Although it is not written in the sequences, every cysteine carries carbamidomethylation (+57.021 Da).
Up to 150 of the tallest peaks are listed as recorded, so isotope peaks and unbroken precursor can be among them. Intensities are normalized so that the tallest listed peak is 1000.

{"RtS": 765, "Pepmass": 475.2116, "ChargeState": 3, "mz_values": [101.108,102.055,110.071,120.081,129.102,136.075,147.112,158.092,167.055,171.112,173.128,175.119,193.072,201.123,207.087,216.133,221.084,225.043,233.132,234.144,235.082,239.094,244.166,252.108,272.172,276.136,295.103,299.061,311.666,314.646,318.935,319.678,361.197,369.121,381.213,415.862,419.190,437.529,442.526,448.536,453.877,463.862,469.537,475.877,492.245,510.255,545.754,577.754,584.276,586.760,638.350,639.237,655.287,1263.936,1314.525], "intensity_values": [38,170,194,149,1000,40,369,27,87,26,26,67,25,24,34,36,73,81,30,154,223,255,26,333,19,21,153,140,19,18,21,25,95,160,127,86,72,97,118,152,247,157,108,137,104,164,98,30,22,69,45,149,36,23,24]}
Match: NHEEEM(ox)KEFSK
ID confidence: almost certain, 99%
Modified residues: oxidation on M6
Elemental formula: C59H90N16O23S
Theoretical neutral mass: 1422.6085 Da
Precursor mass error: +3.1 ppm
Explained intensity: 61%
Cleavages seen: 8 of 10
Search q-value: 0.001
Precursor neutral mass: 1422.613 Da
Residues whose order the peaks leave open: none
Ion assignments:
m/z 101.11: K immonium
m/z 102.06: E immonium
m/z 110.07: H immonium
m/z 120.08: F immonium
m/z 129.10: y1-H2O
m/z 147.11: y1
m/z 216.13: y2-H2O
m/z 234.14: y2
m/z 235.08: b2-NH3
m/z 252.11: b2
m/z 319.68: y5 2+
m/z 381.21: y3
m/z 453.88: precursor-CH4SO 3+
m/z 469.54: precursor-NH3 3+
m/z 492.25: y4-H2O
m/z 510.26: y4
m/z 577.75: y9-H2O 2+
m/z 586.76: y9 2+
m/z 638.35: y5
m/z 639.24: b5
m/z 655.29: y10 2+

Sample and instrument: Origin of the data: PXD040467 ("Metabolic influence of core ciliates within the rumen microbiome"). Organism: Bos taurus. Conditions of this sample: material: rumen fluid; extract: SDS lysate, in-gel tryptic digest. Digest: trypsin. The mass spectrometer used for acquisition was Q Exactive HF.